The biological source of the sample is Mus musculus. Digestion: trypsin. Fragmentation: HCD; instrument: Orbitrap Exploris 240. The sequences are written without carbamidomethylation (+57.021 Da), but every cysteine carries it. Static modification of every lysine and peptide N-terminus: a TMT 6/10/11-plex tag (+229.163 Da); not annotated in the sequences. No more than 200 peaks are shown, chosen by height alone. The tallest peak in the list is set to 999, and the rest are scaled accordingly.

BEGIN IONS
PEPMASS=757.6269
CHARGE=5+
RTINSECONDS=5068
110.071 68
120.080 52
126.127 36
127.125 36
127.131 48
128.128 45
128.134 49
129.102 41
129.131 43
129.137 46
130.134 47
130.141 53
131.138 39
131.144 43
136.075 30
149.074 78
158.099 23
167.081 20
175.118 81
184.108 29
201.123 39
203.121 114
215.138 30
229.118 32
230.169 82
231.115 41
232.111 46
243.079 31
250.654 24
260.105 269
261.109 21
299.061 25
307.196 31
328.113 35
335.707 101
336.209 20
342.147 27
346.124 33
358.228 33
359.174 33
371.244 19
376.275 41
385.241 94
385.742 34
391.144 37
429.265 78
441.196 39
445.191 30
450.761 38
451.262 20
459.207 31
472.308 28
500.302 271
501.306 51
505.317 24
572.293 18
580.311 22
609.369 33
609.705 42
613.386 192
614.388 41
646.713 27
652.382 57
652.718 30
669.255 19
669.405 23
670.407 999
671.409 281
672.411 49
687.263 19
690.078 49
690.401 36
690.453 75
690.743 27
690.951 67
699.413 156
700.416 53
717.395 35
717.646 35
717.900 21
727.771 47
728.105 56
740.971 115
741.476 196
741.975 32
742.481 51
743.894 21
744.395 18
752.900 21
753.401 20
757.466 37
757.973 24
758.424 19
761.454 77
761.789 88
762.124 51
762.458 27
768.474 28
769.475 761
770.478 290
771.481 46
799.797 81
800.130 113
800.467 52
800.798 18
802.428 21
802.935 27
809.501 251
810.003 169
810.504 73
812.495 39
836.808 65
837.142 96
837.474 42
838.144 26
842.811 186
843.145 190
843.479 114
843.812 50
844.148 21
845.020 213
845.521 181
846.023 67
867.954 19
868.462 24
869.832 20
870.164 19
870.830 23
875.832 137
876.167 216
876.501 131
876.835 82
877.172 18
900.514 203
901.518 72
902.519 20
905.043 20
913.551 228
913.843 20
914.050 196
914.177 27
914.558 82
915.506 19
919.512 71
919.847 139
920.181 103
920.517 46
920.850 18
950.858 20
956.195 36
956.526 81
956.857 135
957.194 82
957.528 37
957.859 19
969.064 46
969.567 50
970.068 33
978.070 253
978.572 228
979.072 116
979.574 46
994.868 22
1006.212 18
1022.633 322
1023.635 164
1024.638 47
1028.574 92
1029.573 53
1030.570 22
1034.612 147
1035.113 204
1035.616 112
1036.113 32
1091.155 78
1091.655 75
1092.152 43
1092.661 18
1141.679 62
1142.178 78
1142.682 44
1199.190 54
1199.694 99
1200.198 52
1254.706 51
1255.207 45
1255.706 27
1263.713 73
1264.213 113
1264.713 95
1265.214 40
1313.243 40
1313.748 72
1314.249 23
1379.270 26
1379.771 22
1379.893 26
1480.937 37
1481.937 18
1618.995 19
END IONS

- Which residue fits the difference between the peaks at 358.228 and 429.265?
  The difference is 71.037, which corresponds to alanine (A), residue mass 71.037.

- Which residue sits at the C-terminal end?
  Arginine (R)

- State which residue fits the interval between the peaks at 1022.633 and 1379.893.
  A residue mass of 357.258, that of lysine (K) with a TMT 6/10/11-plex tag, matches the observed gap of 357.260.

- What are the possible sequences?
  QAALGVMQMVEDTLIEHAHTKPLLPSQLVR (high, 99%)

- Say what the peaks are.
  670.407 b5, 769.475 b6, 1022.633 y9, 770.478 b6 isotope, 671.409 b5 isotope, 500.302 b3, 260.105 int. MQ, 978.070 y15++, 809.501 y12++, 978.572 y15++ isotope, 913.551 y14++, 876.167 y21+++ isotope, 845.020 y13++, 1035.113 y16++ isotope, 900.514 b7, 914.050 y14++ isotope, 741.476 a6, 613.386 b4, 843.145 y20+++ isotope, 842.811 y20+++, 845.521 y13++ isotope, 810.003 y12++ isotope, 1023.635 y9 isotope, 699.413 y6, 1034.612 y16++, 919.847 y22+++ isotope, 875.832 y21+++, 876.501 y21+++ 2nd isotope, 979.072 y15++ 2nd isotope, 740.971 y11++, 843.479 y20+++ 2nd isotope, 203.121 int. VM-CO, 800.130 y19+++ isotope, 1264.213 y20++ isotope, 1035.616 y16++ 2nd isotope, 920.181 y22+++ 2nd isotope, 1199.694 y19++ isotope, 1264.713 y20++ 2nd isotope, 1028.574 b8, 761.789 y18+++ isotope, 876.835 y21+++ 3rd isotope, 230.169 cleaved tag, 914.558 y14++ 2nd isotope, 175.118 y1, 799.797 y19+++, 1142.178 y18++ isotope, 1091.155 y17++, 429.265 b2, 761.454 y18+++, 690.453 y10++, 1091.655 y17++ isotope, 1263.713 y20++, 810.504 y12++ 2nd isotope, 901.518 b7 isotope, 1313.748 y21++ isotope, 919.512 y22+++, 110.071 Imm-H, 846.023 y13++ 2nd isotope, 690.951 y10++ isotope, 1141.679 y18++, 652.382 y15+++, 728.105 y17+++ isotope, 1199.190 y19++, 1029.573 b8 isotope, 130.141 tag reporter, 700.416 y6 isotope, 1200.198 y19++ 2nd isotope, 800.467 y19+++ 2nd isotope, 742.481 a6 isotope, 1254.706 y20-H2O++, 762.124 y18+++ 2nd isotope, 501.306 b3 isotope, 969.567 y15-H2O++ isotope, 843.812 y20+++ 3rd isotope, 690.078 y16+++, 128.134 tag reporter, 672.411 b5 2nd isotope, 127.131 tag reporter, 1024.638 y9 2nd isotope, 130.134 tag reporter, 727.771 y17+++, 920.517 y22+++ 3rd isotope, 129.137 tag reporter, 979.574 y15++ 3rd isotope, 969.064 y15-H2O++, 771.481 b6 2nd isotope, 232.111 int. MQ-CO, 1255.207 y20-H2O++ isotope, 128.128 tag reporter, 1142.682 y18++ 2nd isotope, 129.131 tag reporter, 1092.152 y17++ 2nd isotope, 131.144 tag reporter, 609.705 y14+++ isotope, 614.388 b4 isotope, 231.115 int. VM, 1265.214 y20++ 3rd isotope, 1313.243 y21++, 201.123 int. VE-CO, 812.495 y7, 131.138 tag reporter, 1480.937 y11, 391.144 int. MQM, 127.125 tag reporter, 126.127 tag reporter, 328.113 int. EDT-H2O, 970.068 y15-H2O++ 2nd isotope, 358.228 b1, 346.124 int. EDT, 359.174 int. VMQ, 609.369 y14+++, 229.118 int. VE, 1036.113 y16++ 3rd isotope, 459.207 int. EDTL, 215.138 int. TL, 445.191 int. VEDT, 652.718 y15+++ isotope, 472.308 a3, 762.458 y18+++ 3rd isotope, 1255.706 y20-H2O++ 2nd isotope, 1379.893 y10, 1314.249 y21++ 2nd isotope, 1030.570 b8 2nd isotope, 261.109 int. MQ isotope, 905.043 y14-NH3++, 902.519 b7 2nd isotope, 1092.661 y17++ 3rd isotope, 800.798 y19+++ 3rd isotope, 1481.937 y11 isotope

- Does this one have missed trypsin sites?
  Missed sites: 0.